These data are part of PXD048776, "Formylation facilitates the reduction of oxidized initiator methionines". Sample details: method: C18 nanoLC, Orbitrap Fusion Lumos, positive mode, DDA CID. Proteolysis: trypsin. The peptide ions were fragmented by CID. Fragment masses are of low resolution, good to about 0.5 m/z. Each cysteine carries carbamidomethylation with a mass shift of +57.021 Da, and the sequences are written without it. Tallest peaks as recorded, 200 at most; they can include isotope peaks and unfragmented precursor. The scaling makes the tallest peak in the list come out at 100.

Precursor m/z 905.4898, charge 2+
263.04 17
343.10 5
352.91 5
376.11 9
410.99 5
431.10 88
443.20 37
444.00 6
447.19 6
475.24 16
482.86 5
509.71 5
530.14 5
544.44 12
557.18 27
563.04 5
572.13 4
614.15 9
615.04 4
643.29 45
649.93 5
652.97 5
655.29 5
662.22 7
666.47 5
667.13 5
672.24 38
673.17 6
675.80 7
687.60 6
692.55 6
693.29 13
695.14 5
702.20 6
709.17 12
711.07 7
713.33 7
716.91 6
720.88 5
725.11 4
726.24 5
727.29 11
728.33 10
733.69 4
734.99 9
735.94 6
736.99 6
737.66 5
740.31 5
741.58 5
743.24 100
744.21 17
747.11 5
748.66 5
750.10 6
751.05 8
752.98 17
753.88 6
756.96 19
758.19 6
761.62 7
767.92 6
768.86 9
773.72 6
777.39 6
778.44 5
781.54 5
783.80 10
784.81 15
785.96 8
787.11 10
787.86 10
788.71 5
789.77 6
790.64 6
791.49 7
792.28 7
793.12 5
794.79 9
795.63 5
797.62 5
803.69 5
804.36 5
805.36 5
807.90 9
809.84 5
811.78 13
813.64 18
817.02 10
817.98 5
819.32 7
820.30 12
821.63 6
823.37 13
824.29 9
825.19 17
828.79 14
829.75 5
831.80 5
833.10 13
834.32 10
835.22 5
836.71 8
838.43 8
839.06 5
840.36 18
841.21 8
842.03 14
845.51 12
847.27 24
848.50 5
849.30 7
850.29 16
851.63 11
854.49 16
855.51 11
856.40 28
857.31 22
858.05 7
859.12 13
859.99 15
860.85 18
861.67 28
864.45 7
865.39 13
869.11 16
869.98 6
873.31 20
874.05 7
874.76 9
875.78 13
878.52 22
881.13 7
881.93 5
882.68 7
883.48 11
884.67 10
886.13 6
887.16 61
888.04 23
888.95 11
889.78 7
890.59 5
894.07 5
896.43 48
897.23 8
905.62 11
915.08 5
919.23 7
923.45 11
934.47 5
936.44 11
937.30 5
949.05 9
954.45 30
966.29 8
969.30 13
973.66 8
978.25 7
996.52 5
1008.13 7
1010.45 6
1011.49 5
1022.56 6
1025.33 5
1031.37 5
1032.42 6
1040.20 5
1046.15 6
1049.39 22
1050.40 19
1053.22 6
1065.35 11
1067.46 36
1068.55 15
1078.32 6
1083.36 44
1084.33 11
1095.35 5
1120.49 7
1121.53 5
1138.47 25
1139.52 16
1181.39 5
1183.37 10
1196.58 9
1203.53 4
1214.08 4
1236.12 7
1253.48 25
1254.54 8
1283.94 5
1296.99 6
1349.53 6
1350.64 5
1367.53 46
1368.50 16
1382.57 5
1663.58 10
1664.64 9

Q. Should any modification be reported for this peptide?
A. No, none to report.

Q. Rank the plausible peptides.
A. AATLADAINLLADNPQAK
Probability: 0.99
Runners-up: none in contention

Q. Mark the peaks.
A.
743.24 → y7
896.43 → precursor-18^2
1367.53 → b14
1083.36 → y10
672.24 → y6
443.20 → y4
1067.46 → b11
954.45 → b10
856.40 → y8
557.18 → y5
1253.48 → b13
1138.47 → b12
1049.39 → b11-18
744.21 → y7 isotope
1139.52 → b12 isotope
1368.50 → b14 isotope
1068.55 → b11 isotope
969.30 → y9
823.37 → b9-18
709.17 → b8-18
727.29 → b8
1084.33 → y10 isotope
936.44 → b10-18
1663.58 → b17
783.80 → y15^2
1196.58 → y11
614.15 → b7
1664.64 → b17 isotope
1254.54 → b13 isotope
1120.49 → b12-18
444.00 → y4 isotope
673.17 → y6 isotope
1349.53 → b14-18
1382.57 → y13
726.24 → y7-17
615.04 → b7 isotope

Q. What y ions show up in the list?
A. y4, y5, y6, y7, y8, y9, y10, y11, y13 and y15.

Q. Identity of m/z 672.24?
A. m/z 672.24 = y6; the last 6 residues (DNPQAK), charge 1+.

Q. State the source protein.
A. Xanthine dehydrogenase FAD-binding subunit (xdhB, Q8X6C5), residues 10 to 27.

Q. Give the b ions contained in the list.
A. b7, b8, b10, b11, b12, b13, b14 and b17.